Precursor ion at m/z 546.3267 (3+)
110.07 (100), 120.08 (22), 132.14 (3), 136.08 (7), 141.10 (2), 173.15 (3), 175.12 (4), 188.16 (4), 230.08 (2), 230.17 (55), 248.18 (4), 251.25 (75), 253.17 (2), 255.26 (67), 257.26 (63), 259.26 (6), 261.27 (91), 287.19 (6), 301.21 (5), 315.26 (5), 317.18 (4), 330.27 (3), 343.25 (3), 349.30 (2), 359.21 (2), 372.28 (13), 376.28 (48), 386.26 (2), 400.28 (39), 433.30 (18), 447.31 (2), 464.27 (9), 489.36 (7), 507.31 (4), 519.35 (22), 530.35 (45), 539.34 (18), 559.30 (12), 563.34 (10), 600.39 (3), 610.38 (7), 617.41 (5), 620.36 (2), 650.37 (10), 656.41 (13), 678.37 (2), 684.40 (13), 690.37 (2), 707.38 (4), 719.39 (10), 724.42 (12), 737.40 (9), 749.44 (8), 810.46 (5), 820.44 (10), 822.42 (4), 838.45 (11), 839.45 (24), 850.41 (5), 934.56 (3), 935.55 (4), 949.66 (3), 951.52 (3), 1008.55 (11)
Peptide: [+229.1629]-AYVSSTIGVPGK[+229.1629] (firm, 99%)
Mods: a TMT 6/10/11-plex tag on the N-terminus and a TMT 6/10/11-plex tag on K12 | Formula: C69[13C]8H127N15[15N]2O21 | Calculated mass: 1635.9602 Da | Precursor error: -1.1 ppm | Protein: Deubiquitinating enzyme eIF3f (MGAL_10B045916, A0A8B6BFM6) | Residues: 130-141 | Taxon: Mytilus galloprovincialis | Order not shown by the fragments: I7-G8
Peak labels:
110.07 100 none
120.08 22 none
132.14 3 none
136.08 7 imm(Y)
141.10 2 none
173.15 3 none
175.12 4 none
188.16 4 none
230.08 2 none
230.17 55 intact tag
248.18 4 none
251.25 75 none
253.17 2 none
255.26 67 none
257.26 63 none
259.26 6 none
261.27 91 none
287.19 6 none
301.21 5 b1
315.26 5 none
317.18 4 none
330.27 3 none
343.25 3 none
349.30 2 none
359.21 2 none
372.28 13 none
376.28 48 y1
386.26 2 none
400.28 39 none
433.30 18 y2
447.31 2 none
464.27 9 b2
489.36 7 none
507.31 4 none
519.35 22 none
530.35 45 y3
539.34 18 none
559.30 12 none
563.34 10 b3
600.39 3 none
610.38 7 none
617.41 5 none
620.36 2 none
650.37 10 b4
656.41 13 none
678.37 2 none
684.40 13 none
690.37 2 none
707.38 4 none
719.39 10 b5-H2O
724.42 12 none
737.40 9 b5
749.44 8 none
810.46 5 a6
820.44 10 b6-H2O
822.42 4 none
838.45 11 b6
839.45 24 none
850.41 5 none
934.56 3 none
935.55 4 none
949.66 3 none
951.52 3 none
1008.55 11 b8
Apparently also in the isolation window: [+229.1629]-GLFHLDNAYK[+229.1629], charge 3, m/z 545.98; its peaks: 400.28 b2; 539.34 y2; 610.38 y3; 684.40 b4; 724.42 y4; 839.45 y5

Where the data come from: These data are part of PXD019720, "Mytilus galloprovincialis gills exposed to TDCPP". The specimen is from Mytilus galloprovincialis. Recorded for this sample: run type: fraction series; material: gills; mixed conditions: control, solvent control (acetone) and TDCPP 10 µg/L at 7 and 28 days; extract: high pH reversed-phase peptide fraction; fraction: fraction 7. Proteolytic enzyme: trypsin. Acquisition instrument: LTQ Orbitrap Elite.